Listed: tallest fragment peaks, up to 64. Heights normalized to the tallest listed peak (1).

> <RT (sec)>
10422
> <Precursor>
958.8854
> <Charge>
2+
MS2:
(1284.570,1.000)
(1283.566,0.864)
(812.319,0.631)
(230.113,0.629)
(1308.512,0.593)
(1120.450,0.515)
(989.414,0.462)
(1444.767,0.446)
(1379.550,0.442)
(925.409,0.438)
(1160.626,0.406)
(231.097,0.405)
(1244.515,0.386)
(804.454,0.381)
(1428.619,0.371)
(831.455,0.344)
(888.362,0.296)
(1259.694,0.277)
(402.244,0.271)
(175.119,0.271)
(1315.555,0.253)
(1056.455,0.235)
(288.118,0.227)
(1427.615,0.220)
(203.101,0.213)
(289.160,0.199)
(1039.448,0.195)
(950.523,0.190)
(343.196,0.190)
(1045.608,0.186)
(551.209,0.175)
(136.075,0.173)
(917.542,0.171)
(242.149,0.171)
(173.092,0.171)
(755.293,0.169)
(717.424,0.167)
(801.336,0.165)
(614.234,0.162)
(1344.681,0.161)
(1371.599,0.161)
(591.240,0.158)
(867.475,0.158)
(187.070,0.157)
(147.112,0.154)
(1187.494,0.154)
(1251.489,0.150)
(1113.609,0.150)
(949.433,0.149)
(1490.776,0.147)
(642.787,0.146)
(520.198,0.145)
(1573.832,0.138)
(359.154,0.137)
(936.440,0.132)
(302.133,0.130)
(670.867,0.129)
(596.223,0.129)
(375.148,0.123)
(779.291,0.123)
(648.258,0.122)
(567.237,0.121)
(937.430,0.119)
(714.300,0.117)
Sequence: TADSYAGMMTSSFNMM[Oxidation]R, uncertain, 50%; alternatively TADSYAGMMTSSFNM[Oxidation]MR, uncertain, 50%
Labelled peaks for the leading candidate:
- 175.119: y1
- 567.237: y4
- 714.300: y5
- 801.336: y6
- 888.362: y7
- 989.414: y8
- 1120.450: y9
- 1251.489: y10
- 1308.512: y11
- 1379.550: y12
- 173.092: b2
- 288.118: b3
- 375.148: b4
- 925.409: y8-CH4SO
- 1056.455: y9-CH4SO
- 1187.494: y10-CH4SO
- 1244.515: y11-CH4SO
- 1315.555: y12-CH4SO
- 520.198: b5-H2O
- 591.240: b6-H2O
- 648.258: b7-H2O
- 779.291: b8-H2O
- 136.075: imm. Y

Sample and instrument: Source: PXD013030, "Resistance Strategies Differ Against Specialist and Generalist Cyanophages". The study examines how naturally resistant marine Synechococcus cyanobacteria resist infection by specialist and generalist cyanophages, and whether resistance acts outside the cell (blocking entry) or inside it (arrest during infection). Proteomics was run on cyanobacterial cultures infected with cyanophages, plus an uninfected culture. Experimental condition: organism: Synechococcus; treatment: cyanophage infection. Enzyme: trypsin. Peptides were fragmented with HCD and the spectra were recorded on Q Exactive.